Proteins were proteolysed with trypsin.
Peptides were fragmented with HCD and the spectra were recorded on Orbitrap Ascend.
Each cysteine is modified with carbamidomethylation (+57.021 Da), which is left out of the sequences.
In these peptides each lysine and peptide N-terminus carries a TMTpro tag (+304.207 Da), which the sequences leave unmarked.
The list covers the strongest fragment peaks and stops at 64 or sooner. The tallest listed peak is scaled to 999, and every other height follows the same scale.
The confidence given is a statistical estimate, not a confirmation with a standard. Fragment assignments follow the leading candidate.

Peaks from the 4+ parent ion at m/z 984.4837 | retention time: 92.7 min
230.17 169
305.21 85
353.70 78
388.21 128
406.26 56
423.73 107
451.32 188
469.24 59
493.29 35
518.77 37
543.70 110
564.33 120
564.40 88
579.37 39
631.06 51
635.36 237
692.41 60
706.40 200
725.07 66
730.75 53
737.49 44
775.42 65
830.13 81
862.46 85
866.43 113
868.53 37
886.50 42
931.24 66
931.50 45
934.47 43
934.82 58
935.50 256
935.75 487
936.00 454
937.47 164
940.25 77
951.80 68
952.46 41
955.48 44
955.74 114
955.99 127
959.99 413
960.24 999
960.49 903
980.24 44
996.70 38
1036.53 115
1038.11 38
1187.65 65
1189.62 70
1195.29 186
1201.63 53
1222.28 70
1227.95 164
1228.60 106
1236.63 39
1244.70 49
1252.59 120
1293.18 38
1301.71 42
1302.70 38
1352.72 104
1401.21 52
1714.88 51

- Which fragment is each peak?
  - y1 +K, 451.32
- y2 +L, 564.40
- y3 +K, 996.70
- y6(3+) +EKA, 543.70
- y8(3+) +FD, 631.06
- y10(3+) +S[Phospho]D, 725.07
- b1 +T, 406.26
- b2 +S, 493.29
- b3 +A, 564.33
- b4 +A, 635.36
- b5 +A, 706.40
- b6 +C, 866.43
- b7 +A, 937.47
- b8 +V, 1036.53
- b10 +TD, 1252.59
- y10-H3PO4(2+), 1038.11
- y13-H3PO4(2+), 1236.63
- y14-H3PO4(2+), 1293.18
- y16-H3PO4(2+), 1401.21
- parent-H3PO4(4+), 959.99
- whole tag, 305.21
- parent-H3PO4(4+) iso1, 960.24
- parent-H3PO4(4+) iso2, 960.49

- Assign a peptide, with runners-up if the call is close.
  TSAAACAVTDLS[Phospho]DDS[Phospho]DFDEKAKLK (98%)

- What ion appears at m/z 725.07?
  The ion y10(3+) gives the peak at m/z 725.07; it corresponds to the last 10 residues (SDFDEKAKLK), charge 3+.

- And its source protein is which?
  Something about silencing protein 10 (UTP3, Q9NQZ2, Homo sapiens), residues 354 to 377.